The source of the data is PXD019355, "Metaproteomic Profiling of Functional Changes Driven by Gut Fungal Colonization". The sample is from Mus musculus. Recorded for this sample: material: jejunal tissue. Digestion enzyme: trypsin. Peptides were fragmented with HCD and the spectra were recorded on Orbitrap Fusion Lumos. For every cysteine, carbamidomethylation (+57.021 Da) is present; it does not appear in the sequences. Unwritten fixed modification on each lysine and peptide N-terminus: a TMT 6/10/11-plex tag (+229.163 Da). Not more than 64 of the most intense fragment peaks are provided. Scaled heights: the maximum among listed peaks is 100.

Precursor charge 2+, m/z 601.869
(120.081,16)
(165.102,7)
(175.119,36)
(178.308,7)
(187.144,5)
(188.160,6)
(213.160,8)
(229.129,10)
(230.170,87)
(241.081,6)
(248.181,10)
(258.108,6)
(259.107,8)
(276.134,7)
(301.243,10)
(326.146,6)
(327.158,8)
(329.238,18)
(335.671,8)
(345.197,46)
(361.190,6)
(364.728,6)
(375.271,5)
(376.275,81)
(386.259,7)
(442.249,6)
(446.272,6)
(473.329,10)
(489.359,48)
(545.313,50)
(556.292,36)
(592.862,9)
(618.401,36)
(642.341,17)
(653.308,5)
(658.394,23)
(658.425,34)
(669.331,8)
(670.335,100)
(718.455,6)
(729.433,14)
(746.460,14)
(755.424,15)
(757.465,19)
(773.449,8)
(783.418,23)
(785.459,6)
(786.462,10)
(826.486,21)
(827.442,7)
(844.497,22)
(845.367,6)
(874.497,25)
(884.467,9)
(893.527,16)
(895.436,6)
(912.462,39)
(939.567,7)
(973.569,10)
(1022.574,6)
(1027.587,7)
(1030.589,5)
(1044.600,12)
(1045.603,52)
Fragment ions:
175.12	y1
446.27	y4
658.43	y6
773.45	y7
874.50	y8
329.24	b1
545.31	b3
658.39	b4
757.47	b5
844.50	b6
229.13	y2-NH3
826.49	b6-H2O
939.57	b7-H2O
301.24	a1
592.86	prec-H2O++
230.17	intact tag
Sequences that fit:
* VTDIVSIAR 99%
PTMs: only the fixed ones | Chemical formula: C50[13C]4H96N13[15N]O16 | Calculated monoisotopic mass: 1201.7233 Da | Backbone bonds with an ion: 7 of 8 | Precursor neutral mass: 1201.723 Da | Stretches of unproven order: I7-A8